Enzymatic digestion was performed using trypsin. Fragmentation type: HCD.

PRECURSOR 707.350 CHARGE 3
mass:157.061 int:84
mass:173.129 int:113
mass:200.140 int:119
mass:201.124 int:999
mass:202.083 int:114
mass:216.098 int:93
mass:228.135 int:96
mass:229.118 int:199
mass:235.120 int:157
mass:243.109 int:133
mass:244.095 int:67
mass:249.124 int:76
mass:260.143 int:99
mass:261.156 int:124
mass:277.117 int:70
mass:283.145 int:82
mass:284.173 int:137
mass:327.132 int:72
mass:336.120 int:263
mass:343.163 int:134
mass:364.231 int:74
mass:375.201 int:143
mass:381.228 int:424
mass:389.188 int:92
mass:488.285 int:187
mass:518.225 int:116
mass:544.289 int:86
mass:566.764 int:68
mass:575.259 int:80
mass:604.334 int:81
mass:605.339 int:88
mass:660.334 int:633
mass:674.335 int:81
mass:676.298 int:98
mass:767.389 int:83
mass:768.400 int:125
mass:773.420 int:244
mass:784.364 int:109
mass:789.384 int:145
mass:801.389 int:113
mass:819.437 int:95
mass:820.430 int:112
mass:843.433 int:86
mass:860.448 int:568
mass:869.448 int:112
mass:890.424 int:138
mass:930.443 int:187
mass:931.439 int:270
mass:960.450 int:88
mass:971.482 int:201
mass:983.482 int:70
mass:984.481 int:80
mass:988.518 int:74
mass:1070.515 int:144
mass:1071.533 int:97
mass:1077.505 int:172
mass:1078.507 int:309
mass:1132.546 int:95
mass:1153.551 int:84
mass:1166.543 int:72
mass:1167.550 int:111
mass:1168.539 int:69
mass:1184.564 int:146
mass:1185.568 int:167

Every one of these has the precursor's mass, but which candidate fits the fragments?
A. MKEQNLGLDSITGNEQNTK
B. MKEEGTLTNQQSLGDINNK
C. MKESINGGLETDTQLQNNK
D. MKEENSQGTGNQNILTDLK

It is B, MKEEGTLTNQQSLGDINNK. Matched ions (b and y): 4 for A, 17 for B, 5 for C and 3 for D.

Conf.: very strong
Labelled peaks: y2 (261.156); y3 (375.201); y4 (488.285); y6 (660.334); y7 (773.420); y8 (860.448); y9 (988.518); b2 (260.143); b3 (389.188); b4 (518.225); b5 (575.259); b6 (676.298); b7 (789.384); b8 (890.424); b10 (1132.546); b10(2+) (566.764); b17(2+) (930.443); y8-NH3 (843.433); y9-NH3 (971.482); int(DIN) (343.163)
Looks chimeric with: DGYFEQEYPHK, 2+, precursor 706.81. Ions: y2 (284.173); b3 (336.120); y3 (381.228); y4 (544.289); y6 (801.389); y8 (1077.505)